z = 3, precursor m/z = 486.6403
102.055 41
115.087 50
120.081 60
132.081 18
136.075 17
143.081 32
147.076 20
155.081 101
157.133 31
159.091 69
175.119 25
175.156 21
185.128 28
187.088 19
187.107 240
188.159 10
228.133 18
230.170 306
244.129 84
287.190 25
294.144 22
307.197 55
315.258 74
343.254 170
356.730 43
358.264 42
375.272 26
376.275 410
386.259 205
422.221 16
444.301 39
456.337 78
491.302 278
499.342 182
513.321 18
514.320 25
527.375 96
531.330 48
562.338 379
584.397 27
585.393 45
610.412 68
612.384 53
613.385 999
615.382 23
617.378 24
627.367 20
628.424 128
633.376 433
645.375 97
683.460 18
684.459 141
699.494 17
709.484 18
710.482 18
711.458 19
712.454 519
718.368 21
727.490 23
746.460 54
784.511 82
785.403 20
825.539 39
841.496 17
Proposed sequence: [TMT6plex]-GVINVLAADK[TMT6plex] - very strong
Molecular formula: C60[13C]8H118N14[15N]2O18
Precursor mass error: -1.9 ppm
Explained intensity: 66%
Backbone bonds with an ion: 9 of 9
Order not shown by the fragments: none
Annotated peaks:
115.087 → AA-CO internal
143.081 → AA internal
157.133 → LA-CO internal
185.128 → LA internal
228.133 → IN internal
230.170 → cleaved tag
287.190 → b1
358.264 → a2
376.275 → y1
386.259 → b2
491.302 → y2
499.342 → b3
562.338 → y3
585.393 → a4
613.385 → b4
633.376 → y4
684.459 → a5
712.454 → b5
746.460 → y5
825.539 → b6

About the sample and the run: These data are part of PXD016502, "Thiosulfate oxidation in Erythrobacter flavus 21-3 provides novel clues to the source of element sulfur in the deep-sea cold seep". The biological material was derived from Qipengyuania flava. Experimental condition: strain: 21-3; genome: CP032228; material: cells; genotype: wild type; medium: 2216E marine broth in artificial seawater. Cleavage enzyme: trypsin. Data were collected with HCD fragmentation on Q Exactive Plus.